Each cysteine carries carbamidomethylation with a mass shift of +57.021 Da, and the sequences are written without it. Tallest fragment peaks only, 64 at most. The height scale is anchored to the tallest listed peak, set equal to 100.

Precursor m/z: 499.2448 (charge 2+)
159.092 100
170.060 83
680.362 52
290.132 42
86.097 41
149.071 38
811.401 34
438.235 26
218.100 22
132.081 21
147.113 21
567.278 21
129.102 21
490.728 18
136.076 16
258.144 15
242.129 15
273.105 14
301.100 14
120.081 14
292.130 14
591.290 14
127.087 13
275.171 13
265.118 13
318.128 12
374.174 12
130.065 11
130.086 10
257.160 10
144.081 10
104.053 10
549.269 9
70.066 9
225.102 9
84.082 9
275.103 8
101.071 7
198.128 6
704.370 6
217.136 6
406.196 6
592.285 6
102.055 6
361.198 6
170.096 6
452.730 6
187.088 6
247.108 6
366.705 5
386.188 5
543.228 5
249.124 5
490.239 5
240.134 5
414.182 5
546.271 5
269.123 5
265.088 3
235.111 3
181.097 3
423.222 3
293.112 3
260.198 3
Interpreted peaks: y1 147.113 | y2 275.171 | y3 438.235 | y4 567.278 | y5 680.362 | y6 811.401 | b2 318.128 | y1-H2O 129.102 | y1-NH3 130.086 | y2-H2O 257.160 | y2-NH3 258.144 | y4-H2O 549.269 | a2 290.132 | precursor-H2O²⁺ 490.239 | precursor-NH3²⁺ 490.728 | internal EY-CO 265.118 | internal EY-H2O 275.103 | internal YQ 292.130 | internal EY 293.112 | internal MIE 374.174 | internal IEY 406.196 | immonium K-NH3 84.082 | immonium L/I 86.097 | immonium Q 101.071 | immonium E 102.055 | immonium M 104.053 | immonium Y 136.076 | immonium W 159.092
Best candidate: WMIEYQK
Chance of being right: 99%
Calculated monoisotopic mass: 996.4739 Da | Precursor error: +1.2 ppm | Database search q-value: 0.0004 | Order not shown by the fragments: none

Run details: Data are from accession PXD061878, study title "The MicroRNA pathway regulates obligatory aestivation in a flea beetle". Sample source (organism): Psylliodes chrysocephalus. Conditions of this sample: material: whole body, adult females (pool of 4). Proteins were subjected to digestion with trypsin. Tandem mass spectra were obtained on Q Exactive by means of HCD fragmentation.